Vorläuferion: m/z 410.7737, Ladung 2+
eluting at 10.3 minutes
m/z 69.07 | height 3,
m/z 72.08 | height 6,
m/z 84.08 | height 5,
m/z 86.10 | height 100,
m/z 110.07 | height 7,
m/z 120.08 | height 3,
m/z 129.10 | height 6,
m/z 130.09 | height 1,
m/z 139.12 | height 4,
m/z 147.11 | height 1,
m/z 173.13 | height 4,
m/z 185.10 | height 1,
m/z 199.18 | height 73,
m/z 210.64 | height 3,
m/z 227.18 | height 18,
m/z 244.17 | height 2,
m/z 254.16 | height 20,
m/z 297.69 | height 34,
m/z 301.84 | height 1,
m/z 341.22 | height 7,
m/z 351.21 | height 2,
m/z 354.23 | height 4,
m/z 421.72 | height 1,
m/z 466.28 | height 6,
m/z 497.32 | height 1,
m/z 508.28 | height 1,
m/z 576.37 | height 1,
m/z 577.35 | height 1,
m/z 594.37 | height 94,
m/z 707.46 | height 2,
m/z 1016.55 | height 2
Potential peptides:
  ILPRPPK (confidence 99%)
Modifications: none
Elemental formula: C39H69N11O8
Mass error: -0.3 ppm
Intensity explained: 89%
Backbone bonds with an ion: 6 of 6
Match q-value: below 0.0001
Protein: Uncharacterized protein (SMACR_03386, A0A8S8ZVD7)
Taxon: Sordaria macrospora
Precursor neutral mass: 819.533 Da
Annotated peaks: 84.08 Imm-K-NH3, 86.10 Imm-L/I, 129.10 y1-H2O, 130.09 y1-NH3, 147.11 y1, 199.18 a2, 227.18 b2, 244.17 y2, 254.16 int PR, 297.69 y5++, 341.22 y3, 351.21 int PRP, 354.23 y6++, 497.32 y4, 577.35 y5-NH3, 594.37 y5, 707.46 y6

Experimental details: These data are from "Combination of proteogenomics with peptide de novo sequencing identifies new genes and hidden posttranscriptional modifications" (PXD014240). Organism of origin: Sordaria macrospora. Sample conditions: strain: R19027 (wild type); genotype: wild type; genome: PRJNA391581; material: mycelium; time: 7 days; medium: BMM liquid medium; method: trypsin digestion, pH 8. Proteolysis: trypsin.